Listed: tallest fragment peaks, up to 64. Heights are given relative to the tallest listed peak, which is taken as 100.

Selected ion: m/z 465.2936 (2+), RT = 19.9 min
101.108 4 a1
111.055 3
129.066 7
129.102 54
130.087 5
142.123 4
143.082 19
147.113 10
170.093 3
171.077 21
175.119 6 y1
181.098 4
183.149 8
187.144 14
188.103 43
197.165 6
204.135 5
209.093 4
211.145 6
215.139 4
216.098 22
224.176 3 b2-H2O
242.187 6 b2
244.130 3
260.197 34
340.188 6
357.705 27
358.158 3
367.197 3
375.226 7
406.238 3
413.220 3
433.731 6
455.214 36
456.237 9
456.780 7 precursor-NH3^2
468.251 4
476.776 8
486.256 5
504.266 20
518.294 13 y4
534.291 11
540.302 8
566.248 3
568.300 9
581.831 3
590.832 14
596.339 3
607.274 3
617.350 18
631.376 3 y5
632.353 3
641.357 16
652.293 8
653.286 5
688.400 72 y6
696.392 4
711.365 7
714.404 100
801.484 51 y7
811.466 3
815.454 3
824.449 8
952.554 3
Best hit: KLGITLER (high)
Intensity explained: 20%
Backbone bonds with an ion: 5 of 7
From protein: UDP-N-acetylglucosamine 1-carboxyvinyltransferase (murA, F0REH6)
Organism: Cellulophaga lytica
Observed mass: 928.573 Da
Stretches of unproven order: T5-E7
Probably mixed in: NTPIEDLK, 2+, precursor 465.25. Ions: y1 147.113, b2 216.098, y2 260.197, y3 375.226, y4 504.266, y5 617.350, y6 714.404, y7 815.454

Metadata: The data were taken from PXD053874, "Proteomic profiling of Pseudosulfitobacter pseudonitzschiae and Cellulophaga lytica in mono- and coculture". Organisms in this study: Cellulophaga lytica and Pseudosulfitobacter pseudonitzschiae. Recorded for this sample: material: cells from agar colonies; medium: RMAR agar (1.2% agar). Peptides were generated by digestion with trypsin. Setup: Orbitrap Exploris 480, HCD.